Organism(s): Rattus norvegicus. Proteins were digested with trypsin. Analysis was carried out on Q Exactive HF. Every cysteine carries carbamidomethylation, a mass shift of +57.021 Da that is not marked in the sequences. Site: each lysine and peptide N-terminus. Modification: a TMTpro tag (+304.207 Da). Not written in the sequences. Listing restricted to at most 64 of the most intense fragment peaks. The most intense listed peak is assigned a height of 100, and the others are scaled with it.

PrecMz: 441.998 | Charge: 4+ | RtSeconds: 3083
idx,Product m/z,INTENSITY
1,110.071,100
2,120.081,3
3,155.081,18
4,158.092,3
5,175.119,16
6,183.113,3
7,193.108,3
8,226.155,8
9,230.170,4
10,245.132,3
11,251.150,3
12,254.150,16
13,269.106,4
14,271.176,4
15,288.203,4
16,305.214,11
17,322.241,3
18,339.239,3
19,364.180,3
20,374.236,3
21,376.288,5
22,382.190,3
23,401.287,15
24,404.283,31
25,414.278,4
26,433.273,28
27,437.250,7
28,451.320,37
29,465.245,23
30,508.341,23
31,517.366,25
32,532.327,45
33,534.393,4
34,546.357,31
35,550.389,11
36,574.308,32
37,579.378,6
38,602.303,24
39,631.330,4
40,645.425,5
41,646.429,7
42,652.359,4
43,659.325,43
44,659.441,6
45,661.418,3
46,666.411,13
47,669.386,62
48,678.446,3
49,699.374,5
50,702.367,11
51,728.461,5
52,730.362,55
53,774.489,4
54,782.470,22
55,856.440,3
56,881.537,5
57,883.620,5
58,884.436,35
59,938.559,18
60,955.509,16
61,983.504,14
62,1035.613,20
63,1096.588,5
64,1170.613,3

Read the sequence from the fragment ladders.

A neutral mass of 1763.963 Da follows from the precursor at m/z 441.998 with charge 4+.

y ions, from the C-terminus, starting at water plus a proton (19.018):
y1 175.119: +156.101 = R
y2 288.203: +113.084 = L/I
y3 401.287: +113.084 = L/I
y4 532.327: +131.040 = M
y5 669.386: +137.059 = H
y6 782.470: +113.084 = L/I
y7 881.537: +99.067 = V
y8 938.559: +57.022 = G
y9 1035.613: +97.054 = P
Between the last y ion and the whole peptide (MH+): 729.36 = a stretch that the mass alone does not identify

b ions: N-terminus first, starting mass one proton (1.007):
b1 465.245: +464.238 = C(+57.02) with the terminal +304.21
b2 602.303: +137.058 = H
b3 659.325: +57.022 = G
b4 730.362: +71.037 = A
b6 884.436: +154.074 = a gap that fits G + P (order open)
b7 983.504: +99.068 = V
b8 1096.588: +113.084 = L/I

The match is CHGAPGVIHMLLR (calculated mass 1763.961 Da). These steps cannot tell L from I.

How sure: firm, 99%
Ion assignments:
110.071 → H immonium
669.386 → y5
730.362 → b4
532.327 → y4
659.325 → b3
884.436 → b6
574.308 → a2
602.303 → b2
465.245 → b1
782.470 → y6
1035.613 → y9
155.081 → internal PG
938.559 → y8
254.150 → internal PGV
955.509 → a7
175.119 → y1
401.287 → y3
983.504 → b7
305.214 → tag ion
702.367 → a4
437.250 → a1
881.537 → y7
1096.588 → b8
271.176 → y2-NH3
269.106 → internal HM
288.203 → y2
631.330 → a3
652.359 → y5-NH3
382.190 → internal IHM
856.440 → a6
158.092 → y1-NH3
251.150 → internal IH
245.132 → internal ML